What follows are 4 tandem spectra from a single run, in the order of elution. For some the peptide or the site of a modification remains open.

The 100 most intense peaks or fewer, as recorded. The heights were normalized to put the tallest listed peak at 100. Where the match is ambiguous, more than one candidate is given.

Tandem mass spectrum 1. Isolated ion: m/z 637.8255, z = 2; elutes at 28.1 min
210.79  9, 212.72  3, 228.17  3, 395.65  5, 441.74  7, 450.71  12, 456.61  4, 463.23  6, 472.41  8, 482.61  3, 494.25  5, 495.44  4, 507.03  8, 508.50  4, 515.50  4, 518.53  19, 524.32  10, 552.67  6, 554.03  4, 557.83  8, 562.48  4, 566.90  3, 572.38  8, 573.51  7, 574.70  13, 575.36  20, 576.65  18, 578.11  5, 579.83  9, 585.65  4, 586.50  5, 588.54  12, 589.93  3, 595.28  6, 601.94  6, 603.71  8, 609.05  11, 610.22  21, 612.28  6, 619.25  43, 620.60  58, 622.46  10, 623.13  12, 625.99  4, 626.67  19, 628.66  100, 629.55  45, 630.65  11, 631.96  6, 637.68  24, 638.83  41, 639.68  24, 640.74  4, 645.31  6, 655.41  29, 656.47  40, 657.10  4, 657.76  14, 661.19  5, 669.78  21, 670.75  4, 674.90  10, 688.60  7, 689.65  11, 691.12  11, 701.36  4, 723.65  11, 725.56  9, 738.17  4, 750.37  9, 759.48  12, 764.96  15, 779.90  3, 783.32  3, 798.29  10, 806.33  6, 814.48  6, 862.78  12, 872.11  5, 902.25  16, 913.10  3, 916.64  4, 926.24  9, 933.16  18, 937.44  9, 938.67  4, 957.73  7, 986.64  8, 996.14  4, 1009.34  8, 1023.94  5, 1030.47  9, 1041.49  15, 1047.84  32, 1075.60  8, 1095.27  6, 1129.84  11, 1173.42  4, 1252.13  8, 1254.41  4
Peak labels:
- 562.48: y5+
- 725.56: y6+
- 862.78: y7+
- 1047.84: y9+
- 524.32: y9++
- 228.17: b2+
- 1041.49: b9+
- 916.64: y8-NH3+
- 628.66: parent-H2O++
Top candidate: NLNAHYSQLSK
Confidence: 0.50
Alternatives: none of these (0.50)

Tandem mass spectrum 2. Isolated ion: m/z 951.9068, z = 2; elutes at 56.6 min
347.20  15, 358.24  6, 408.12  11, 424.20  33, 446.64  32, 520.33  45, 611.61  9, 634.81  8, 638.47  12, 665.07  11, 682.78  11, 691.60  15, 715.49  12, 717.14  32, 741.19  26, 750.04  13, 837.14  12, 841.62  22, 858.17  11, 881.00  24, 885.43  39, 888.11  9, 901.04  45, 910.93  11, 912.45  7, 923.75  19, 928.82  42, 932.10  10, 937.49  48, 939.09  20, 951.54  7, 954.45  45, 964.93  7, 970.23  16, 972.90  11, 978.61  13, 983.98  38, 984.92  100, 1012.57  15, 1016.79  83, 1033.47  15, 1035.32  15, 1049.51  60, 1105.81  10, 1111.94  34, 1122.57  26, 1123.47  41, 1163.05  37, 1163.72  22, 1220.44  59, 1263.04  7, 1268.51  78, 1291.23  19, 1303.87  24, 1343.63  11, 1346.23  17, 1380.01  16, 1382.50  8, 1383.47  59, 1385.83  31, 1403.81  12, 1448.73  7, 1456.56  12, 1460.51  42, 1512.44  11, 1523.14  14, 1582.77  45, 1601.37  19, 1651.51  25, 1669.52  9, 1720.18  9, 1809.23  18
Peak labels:
- 1049.51: y9+
- 1163.72: y11+
- 1220.44: y12+
- 1383.47: y13+
- 1512.44: y14+
- 520.33: b4+
- 1669.52: b15+
- 665.07: b5-H2O+
- 1123.47: b11-H2O+
- 1651.51: b15-H2O+
Top candidate: C[Propionamide]TDEYGGGVSTYYTTSK
Confidence: 0.65
Alternatives: none of these (0.35)

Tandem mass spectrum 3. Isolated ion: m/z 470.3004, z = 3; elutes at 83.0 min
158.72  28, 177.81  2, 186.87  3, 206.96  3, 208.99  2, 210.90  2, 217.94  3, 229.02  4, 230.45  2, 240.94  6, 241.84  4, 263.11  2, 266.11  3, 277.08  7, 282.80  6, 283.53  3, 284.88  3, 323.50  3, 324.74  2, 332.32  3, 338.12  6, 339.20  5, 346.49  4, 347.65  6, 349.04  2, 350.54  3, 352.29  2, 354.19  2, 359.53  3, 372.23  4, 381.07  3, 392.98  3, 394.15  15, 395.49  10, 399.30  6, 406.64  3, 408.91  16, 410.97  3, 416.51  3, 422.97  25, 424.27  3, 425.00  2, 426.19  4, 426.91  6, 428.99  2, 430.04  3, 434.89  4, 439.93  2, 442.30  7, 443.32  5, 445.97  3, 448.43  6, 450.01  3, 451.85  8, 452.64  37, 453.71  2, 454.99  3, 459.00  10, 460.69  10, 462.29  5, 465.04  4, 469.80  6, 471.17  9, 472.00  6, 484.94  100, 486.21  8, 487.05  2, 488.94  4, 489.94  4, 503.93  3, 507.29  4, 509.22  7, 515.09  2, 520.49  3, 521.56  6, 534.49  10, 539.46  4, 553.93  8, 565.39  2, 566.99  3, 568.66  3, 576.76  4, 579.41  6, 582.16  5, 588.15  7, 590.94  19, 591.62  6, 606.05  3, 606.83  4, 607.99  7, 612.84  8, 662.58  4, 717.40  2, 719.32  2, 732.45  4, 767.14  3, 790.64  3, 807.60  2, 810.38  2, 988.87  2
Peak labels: no ion series assigned
Top candidate: no confident match

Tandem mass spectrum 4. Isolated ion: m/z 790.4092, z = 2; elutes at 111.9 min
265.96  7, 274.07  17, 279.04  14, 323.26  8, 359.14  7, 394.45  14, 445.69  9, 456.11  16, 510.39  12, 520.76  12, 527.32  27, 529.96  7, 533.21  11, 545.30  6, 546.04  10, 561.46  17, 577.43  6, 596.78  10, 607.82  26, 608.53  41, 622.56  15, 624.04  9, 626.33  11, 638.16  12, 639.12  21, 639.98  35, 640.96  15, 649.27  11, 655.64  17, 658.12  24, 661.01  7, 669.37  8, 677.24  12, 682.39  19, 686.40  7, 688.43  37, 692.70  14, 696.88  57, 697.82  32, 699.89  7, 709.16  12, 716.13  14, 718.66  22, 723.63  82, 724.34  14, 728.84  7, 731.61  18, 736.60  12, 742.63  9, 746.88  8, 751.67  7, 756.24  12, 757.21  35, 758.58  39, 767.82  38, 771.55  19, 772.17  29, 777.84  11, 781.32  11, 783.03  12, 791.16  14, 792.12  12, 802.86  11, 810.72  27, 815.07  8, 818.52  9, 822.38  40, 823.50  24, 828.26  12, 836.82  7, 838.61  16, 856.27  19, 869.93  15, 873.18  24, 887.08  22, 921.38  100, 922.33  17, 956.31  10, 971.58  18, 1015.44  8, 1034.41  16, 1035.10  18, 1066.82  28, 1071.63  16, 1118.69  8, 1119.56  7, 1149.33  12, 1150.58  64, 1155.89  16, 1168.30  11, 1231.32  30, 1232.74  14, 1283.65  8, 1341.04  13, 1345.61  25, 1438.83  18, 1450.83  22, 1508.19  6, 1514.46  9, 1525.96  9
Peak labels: no ion series assigned
Top candidate: no reliable match

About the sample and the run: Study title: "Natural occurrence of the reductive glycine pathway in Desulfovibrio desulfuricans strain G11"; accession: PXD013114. The sample material stems from Desulfovibrio falkowii. Tests whether Desulfovibrio desulfuricans strain G11 fixes CO2 through the reductive glycine pathway. Label-free proteomes of cells grown autotrophically (H2/CO2/sulphate) were compared with cells grown heterotrophically with added acetate (acetate/H2/CO2/sulphate), in biological replicates; only two heterotrophic runs are in this set. Cell pellets sonicated; 10 µg protein on C18 Empore stage-tip, DTT reduction, alkylation, on-tip trypsin digestion; nanoLC (Magic C18AQ) with LTQ-Orbitrap XL, label-free. Sample details: strain: G11 (DSM 7057); material: cells; medium: heterotrophic (acetate/H2/CO2/sulphate); time: late exponential phase. Proteins were subjected to digestion with trypsin. Tandem mass spectra were obtained by CID. MS2 resolution: low (0.5 m/z tolerance).